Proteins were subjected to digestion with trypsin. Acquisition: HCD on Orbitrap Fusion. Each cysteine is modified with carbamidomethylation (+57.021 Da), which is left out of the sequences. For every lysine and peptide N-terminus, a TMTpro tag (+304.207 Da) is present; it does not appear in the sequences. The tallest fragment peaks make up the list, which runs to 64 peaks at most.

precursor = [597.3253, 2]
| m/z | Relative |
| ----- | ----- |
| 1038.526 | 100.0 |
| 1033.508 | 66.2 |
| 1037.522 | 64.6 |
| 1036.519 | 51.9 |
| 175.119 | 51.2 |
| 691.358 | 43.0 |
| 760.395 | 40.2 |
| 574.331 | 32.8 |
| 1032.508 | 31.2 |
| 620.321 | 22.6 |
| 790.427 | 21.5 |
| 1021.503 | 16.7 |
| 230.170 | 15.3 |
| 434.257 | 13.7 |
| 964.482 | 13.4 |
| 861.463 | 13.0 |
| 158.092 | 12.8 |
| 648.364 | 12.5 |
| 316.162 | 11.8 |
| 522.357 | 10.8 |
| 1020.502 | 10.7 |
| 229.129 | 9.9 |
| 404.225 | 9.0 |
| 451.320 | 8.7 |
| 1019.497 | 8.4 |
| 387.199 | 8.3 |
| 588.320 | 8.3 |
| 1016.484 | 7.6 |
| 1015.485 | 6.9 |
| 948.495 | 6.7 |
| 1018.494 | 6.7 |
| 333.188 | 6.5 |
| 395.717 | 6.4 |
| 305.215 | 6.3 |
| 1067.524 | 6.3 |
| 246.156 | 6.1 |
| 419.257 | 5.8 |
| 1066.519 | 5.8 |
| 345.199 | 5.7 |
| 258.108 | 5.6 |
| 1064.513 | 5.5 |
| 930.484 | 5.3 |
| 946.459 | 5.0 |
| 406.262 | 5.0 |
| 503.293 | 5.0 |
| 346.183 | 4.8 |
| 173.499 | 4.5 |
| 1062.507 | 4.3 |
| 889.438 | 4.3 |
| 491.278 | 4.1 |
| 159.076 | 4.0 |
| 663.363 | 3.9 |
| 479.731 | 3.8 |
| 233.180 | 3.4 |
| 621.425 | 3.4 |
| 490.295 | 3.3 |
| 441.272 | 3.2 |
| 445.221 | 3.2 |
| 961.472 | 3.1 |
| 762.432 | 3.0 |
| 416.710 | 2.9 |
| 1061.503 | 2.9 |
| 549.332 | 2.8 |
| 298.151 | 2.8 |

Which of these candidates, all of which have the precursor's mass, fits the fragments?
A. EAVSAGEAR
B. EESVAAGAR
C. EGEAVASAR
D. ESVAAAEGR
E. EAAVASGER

C
Match counts for b and y ions: 6 for A, 5 for B, 14 for C, 4 for D and 3 for E.

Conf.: confident
Peak identities: y1-NH3 at 158.092 | y1 at 175.119 | y2-NH3 at 229.129 | y2 at 246.156 | GEA internal at 258.108 | whole tag at 305.215 | y3-NH3 at 316.162 | y3 at 333.188 | y4-NH3 at 387.199 | y4 at 404.225 | a1 at 406.262 | b1 at 434.257 | b2 at 491.278 | y5 at 503.293 | y6 at 574.331 | parent-H2O++ at 588.320 | b3 at 620.321 | a4 at 663.363 | b4 at 691.358 | y8 at 760.395 | a5 at 762.432 | b5 at 790.427 | b6 at 861.463 | b7-H2O at 930.484 | b7 at 948.495